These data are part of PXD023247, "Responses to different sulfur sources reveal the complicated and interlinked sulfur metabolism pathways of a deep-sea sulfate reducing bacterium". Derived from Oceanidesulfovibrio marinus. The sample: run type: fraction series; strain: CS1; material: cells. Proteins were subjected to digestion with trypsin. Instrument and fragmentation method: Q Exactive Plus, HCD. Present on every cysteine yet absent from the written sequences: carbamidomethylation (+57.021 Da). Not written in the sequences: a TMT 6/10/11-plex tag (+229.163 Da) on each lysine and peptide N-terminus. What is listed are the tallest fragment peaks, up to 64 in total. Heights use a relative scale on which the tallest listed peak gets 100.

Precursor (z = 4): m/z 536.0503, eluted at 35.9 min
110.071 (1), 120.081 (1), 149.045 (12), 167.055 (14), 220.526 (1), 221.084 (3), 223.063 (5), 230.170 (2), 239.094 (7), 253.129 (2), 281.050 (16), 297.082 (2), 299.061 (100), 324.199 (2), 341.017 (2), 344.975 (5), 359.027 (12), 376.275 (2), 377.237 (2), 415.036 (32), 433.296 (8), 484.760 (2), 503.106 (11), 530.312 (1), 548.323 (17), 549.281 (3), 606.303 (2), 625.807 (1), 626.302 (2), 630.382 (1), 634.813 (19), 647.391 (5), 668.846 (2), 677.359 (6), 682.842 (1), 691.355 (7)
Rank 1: FPGVSHNENGLIVN(+0.98)GK, probability 0.99
Backbone bonds with an ion: 11 of 15 | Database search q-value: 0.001 | Observed mass: 2140.172 Da
Explained peaks: 634.813 (b10^2); 548.323 (y3); 433.296 (y2); 691.355 (b11^2); 647.391 (y4); 549.281 (b8^2); 376.275 (y1); 606.303 (b9^2); 626.302 (b10-NH3^2); 230.170 (cleaved tag); 324.199 (y4^2); 377.237 (b1); 484.760 (b7^2); 630.382 (b4); 120.081 (immonium F); 682.842 (b11-NH3^2); 110.071 (immonium H); 625.807 (b10-H2O^2); 530.312 (y3-H2O)